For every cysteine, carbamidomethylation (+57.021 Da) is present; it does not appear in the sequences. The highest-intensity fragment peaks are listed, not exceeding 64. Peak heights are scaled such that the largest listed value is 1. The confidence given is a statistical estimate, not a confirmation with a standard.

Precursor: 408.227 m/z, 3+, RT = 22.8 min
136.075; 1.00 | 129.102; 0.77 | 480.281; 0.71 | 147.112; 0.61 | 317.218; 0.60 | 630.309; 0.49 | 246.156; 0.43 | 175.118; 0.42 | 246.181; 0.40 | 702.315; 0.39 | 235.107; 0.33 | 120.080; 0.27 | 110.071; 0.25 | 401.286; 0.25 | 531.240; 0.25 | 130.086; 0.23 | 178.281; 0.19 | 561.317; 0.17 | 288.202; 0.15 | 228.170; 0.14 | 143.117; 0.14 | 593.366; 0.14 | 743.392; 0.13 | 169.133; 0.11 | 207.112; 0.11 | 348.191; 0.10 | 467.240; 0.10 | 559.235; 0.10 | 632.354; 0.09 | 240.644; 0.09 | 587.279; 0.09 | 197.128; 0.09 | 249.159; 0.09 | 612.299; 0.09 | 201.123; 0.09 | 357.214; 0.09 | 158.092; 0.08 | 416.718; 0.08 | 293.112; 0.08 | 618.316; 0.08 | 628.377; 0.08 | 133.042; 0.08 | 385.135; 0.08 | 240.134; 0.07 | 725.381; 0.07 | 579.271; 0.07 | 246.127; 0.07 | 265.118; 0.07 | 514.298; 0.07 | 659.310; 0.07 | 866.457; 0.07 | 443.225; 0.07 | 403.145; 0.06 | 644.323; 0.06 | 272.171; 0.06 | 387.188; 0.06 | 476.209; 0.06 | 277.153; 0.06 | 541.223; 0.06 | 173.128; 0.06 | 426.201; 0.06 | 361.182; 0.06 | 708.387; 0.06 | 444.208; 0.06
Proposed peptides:
- VKETGDLYAVK (0.99)
Elemental formula: C55H91N13O18 | Calculated mass: 1221.6605 Da | Matched intensity: 56% | Bonds covered: 8 of 10 | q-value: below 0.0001 | Measured neutral mass: 1221.659 Da
Annotation: 136.075 = imm Y, 129.102 = y_1-H2O, 480.281 = y_4, 147.112 = y_1, 317.218 = y_3, 630.309 = b_6, 246.181 = y_2, 235.107 = YA internal, 130.086 = y_1-NH3, 228.170 = b_2, 593.366 = y_5, 743.392 = b_7, 207.112 = YA-CO internal, 348.191 = LYA internal, 240.644 = y_4 2+, 249.159 = LY-CO internal, 612.299 = b_6-H2O, 357.214 = b_3, 725.381 = b_7-H2O, 866.457 = y_8, 403.145 = ETGD internal, 387.188 = TGDL internal, 277.153 = LY internal, 708.387 = y_6

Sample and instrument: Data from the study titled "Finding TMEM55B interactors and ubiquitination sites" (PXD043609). The analysed material came from Homo sapiens. Recorded for this sample: strain: U2OS; material: cells; genotype: overexpression of TMEM55B-GFP; extract: GFP immunoprecipitation, gel bands. The proteins were cleaved with trypsin. Spectra were acquired by HCD fragmentation; the instrument was Orbitrap Fusion Lumos.